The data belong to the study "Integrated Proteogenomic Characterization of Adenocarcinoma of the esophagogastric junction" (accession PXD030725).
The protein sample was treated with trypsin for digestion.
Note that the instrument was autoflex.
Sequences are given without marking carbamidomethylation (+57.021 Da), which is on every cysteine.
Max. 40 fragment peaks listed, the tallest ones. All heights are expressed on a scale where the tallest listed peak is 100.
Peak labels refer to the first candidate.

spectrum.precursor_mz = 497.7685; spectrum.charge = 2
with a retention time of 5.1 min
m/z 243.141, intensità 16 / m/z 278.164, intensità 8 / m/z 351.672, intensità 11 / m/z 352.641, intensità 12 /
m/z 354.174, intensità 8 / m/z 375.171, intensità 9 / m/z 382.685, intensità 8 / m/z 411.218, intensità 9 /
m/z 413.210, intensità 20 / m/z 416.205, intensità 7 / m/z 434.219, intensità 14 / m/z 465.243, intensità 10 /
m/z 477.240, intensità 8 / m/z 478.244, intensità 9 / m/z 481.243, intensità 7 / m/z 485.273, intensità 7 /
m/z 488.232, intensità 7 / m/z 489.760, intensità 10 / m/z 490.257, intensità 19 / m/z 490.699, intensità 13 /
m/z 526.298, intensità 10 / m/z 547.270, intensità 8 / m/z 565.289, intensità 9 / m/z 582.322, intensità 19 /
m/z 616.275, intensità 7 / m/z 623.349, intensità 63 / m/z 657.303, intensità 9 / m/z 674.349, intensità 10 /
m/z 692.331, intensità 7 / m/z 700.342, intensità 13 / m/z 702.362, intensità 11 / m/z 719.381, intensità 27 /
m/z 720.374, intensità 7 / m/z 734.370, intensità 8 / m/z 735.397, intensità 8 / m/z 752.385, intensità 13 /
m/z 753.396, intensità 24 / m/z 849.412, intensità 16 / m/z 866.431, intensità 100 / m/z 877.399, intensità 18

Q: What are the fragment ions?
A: 413.210 (y3), 526.298 (y4), 623.349 (y5), 752.385 (y6), 866.431 (y7), 243.141 (b2), 582.322 (b5), 719.381 (b6), 734.370 (y6-H2O), 849.412 (y7-NH3), 354.174 (b3-H2O), 565.289 (b5-NH3), 702.362 (b6-NH3), 416.205 (b7-NH3²⁺), 477.240 (internal-EPLH)

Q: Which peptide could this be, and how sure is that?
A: KNEPLHEK (prob. 99%)

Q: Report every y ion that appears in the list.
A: y3, y4, y5, y6 and y7.

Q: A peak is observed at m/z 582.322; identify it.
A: The peak at m/z 582.322 is b5: the first 5 residues (KNEPL), charge 1+.